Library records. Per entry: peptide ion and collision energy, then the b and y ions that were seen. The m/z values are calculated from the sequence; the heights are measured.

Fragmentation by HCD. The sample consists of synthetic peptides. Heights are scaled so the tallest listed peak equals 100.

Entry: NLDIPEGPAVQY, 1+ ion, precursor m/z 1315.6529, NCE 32
228.134	30	b2+
310.140	15	y2+
343.161	25	b3+
409.208	5	y3+
456.245	7	b4+
553.298	2	b5+
577.298	23	y5+
634.320	24	y6+
739.362	1	b7+
763.362	2	y7+
860.415	100	y8+
907.452	2	b9+
973.499	5	y9+
1006.520	4	b10+
1134.579	2	b11+

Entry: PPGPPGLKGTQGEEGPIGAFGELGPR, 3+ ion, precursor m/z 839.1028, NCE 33
175.119	22	y1+
252.134	17	b3+
272.172	7	y2+
329.193	10	y3+
442.277	17	y4+
503.261	6	b6+
557.306	15	y11++
616.345	9	b7+
628.341	34	y6+
650.338	7	y13++
775.410	41	y7+
806.920	8	b17++
807.400	20	y16++
846.447	32	y8+
903.468	100	y9+
1016.552	15	y10+
1030.568	8	b11+
1113.605	35	y11+
1132.587	12	y23++
1170.627	34	y12+
1299.669	15	y13+
1345.675	12	b14+
1402.696	12	b15+

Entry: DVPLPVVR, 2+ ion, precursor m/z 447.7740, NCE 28
175.119	3	y1+
215.103	11	b2+
235.658	14	y4++
274.187	1	y2+
292.200	1	y5++
312.155	3	b3+
340.726	55	y6++
373.256	1	y3+
470.309	100	y4+
583.393	6	y5+
680.445	75	y6+